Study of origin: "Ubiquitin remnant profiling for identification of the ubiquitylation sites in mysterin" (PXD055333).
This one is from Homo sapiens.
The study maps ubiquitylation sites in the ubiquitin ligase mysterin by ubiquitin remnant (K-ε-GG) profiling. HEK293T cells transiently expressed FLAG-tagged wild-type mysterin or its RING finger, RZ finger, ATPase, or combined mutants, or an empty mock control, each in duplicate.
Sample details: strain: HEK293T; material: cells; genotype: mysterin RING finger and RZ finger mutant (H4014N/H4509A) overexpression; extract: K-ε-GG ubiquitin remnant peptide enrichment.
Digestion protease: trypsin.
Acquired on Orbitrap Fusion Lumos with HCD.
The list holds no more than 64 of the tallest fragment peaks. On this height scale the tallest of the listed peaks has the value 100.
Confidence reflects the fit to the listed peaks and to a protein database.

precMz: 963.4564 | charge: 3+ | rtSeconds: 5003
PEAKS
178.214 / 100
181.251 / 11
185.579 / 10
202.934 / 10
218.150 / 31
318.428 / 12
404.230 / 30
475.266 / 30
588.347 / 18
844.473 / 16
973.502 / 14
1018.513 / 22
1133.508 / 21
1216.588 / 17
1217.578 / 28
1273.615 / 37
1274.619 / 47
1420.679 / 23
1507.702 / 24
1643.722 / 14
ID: PSK[GG]ASASGFADFTSFGNEEQQLAWAK
Estimated confidence: probable, 90%
Modifications: a diglycine remnant of ubiquitin on K3
Molecular formula: C128H186N34O43
Monoisotopic mass: 2887.3413 Da
Precursor mass error: +2.1 ppm
Source protein: Isoform 2 of Epidermal growth factor receptor substrate 15-like 1 (EPS15L1, Q9UBC2-2)
Position in protein: 849-874
Neutral mass: 2887.347 Da
Fragment assignments:
218.150	y_2
404.230	y_3
475.266	y_4
588.347	y_5
844.473	y_7
973.502	y_8
1018.513	b_10
1133.508	b_11
1216.588	y_10
1273.615	y_11
1274.619	y_11 isotope
1420.679	y_12
1507.702	y_13